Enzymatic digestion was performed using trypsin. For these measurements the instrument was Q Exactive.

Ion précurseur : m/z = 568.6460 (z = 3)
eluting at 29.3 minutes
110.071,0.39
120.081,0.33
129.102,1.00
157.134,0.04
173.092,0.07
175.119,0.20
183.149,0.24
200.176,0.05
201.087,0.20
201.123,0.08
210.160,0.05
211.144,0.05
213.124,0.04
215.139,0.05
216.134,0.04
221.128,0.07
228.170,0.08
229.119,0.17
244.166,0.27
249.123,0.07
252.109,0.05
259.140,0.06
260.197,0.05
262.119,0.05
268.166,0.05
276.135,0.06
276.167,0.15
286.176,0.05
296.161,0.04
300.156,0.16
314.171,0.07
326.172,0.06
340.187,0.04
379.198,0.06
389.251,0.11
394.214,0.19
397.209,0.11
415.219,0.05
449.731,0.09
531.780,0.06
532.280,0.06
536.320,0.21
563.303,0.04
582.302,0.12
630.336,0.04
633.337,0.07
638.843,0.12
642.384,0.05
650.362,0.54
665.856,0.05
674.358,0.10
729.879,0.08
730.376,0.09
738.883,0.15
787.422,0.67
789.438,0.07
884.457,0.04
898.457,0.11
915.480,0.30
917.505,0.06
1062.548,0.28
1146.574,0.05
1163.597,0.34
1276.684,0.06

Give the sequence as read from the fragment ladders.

Precursor record: m/z 568.6460 | charge 3+ | neutral mass 1702.916 Da.

y series | from C-terminus | start H2O + H+ (19.018):
y1 175.119: +156.101 = R
y2 276.167: +101.048 = T
y3 389.251: +113.084 = L/I
y4 536.320: +147.069 = F
y5 650.362: +114.042 = N
y6 787.422: +137.060 = H
y7 915.480: +128.058 = Q
y8 1062.548: +147.068 = F
y9 1163.597: +101.049 = T
y10 1276.684: +113.087 = L/I
Spacing between the final y ion and MH+: 427.24 = a gap (residues unknown)

b-ion ladder, read starting at the N-terminus, from a single proton (1.007):
b2 228.170: +227.163 = a gap, perhaps K + V
b 642.384: +414.214 = a gap (residues unknown)
b 917.505: +275.121 = a gap, perhaps F + Q, or K + M(+15.99)

Across the two ladders, b 228.170 to the complement of y 1276.684: 200.08 = a gap, perhaps A + E

Reading, N- to C-terminus: [gap 227.163][gap 200.08]LTFQHNFLTR (unresolved stretches are given as masses). L = Leu or Ile.

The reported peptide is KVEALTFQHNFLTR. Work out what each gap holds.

227.163 Da is KV, whose residues add up to 227.163.
200.08 Da is EA, whose residues add up to 200.080.
Its calculated mass is 1702.915 Da, and the precursor gives 1702.916.

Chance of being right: 0.99
Explained peaks:
ion	m/z
imm H	110.07
imm F	120.08
internal EA-CO	173.09
y1	175.12
a2	200.18
internal EA	201.09
internal VE-CO	201.12
b2-H2O	210.16
b2-NH3	211.14
internal LT	215.14
internal TF-CO	221.13
b2	228.17
internal VE	229.12
internal TF	249.12
internal HN	252.11
y2-NH3	259.14
internal NF	262.12
internal ALT-H2O	268.17
internal FQ	276.14
y2	276.17
internal ALT	286.18
internal EAL-H2O	296.16
internal VEA	300.16
internal EAL	314.17
b3-NH3	340.19
y3	389.25
y6^2	394.21
internal EALT	415.22
y7-NH3^2	449.73
y8^2	531.78
y8^2 13C	532.28
y4	536.32
y9^2	582.30
y10-NH3^2	630.34
y5-NH3	633.34
y10^2	638.84
b6	642.38
y5	650.36
y11-NH3^2	665.86
y11^2	674.36
y12-H2O^2	729.88
y12-NH3^2	730.38
y12^2	738.88
y6	787.42
y7-NH3	898.46
y7	915.48
b8	917.51
y8	1062.55
y9-NH3	1146.57
y9	1163.60
y10	1276.68